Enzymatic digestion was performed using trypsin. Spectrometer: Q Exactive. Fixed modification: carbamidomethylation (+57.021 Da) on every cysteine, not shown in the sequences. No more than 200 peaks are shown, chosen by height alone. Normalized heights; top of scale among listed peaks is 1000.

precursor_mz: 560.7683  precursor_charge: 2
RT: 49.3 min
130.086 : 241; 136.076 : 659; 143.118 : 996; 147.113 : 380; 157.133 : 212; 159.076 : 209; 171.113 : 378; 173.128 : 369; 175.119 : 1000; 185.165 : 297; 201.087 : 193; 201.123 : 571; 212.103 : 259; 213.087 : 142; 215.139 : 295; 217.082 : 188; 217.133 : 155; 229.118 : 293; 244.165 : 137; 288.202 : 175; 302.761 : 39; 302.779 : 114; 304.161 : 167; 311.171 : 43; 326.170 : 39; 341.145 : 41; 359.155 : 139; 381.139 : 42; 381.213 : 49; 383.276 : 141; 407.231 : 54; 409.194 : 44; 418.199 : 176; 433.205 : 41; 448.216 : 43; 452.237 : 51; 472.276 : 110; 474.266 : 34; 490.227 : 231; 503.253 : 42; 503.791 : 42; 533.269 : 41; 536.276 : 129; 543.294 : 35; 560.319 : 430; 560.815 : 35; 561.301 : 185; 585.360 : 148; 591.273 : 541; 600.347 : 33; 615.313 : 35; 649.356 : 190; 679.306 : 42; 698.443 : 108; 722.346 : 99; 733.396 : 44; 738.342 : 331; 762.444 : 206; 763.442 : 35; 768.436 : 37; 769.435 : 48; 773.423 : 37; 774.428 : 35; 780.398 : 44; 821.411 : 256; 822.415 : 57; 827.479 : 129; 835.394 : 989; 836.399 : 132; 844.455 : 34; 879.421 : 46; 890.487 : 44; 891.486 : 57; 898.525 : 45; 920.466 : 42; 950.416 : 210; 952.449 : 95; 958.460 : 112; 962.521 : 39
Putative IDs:
- GIDPFTGQ(+0.98)ER, 0.99
Modified residues: deamidation on Q8 | Chemical formula: C48H73N13O18 | Monoisotopic mass: 1119.5197 Da | Bonds covered: 8 of 9 | Precursor neutral mass: 1119.522 Da | Residues whose order the peaks leave open: G1-I2
Fragment ions: y1 (175.119); y2 (304.161); y3 (433.205); y4 (490.227); y5 (591.273); y6 (738.342); y7 (835.394); y7(2+) (418.199); y8 (950.416); b2 (171.113); y7-18(2+) (409.194); a2 (143.118); int. IDP (326.170); y7 iso1 (836.399)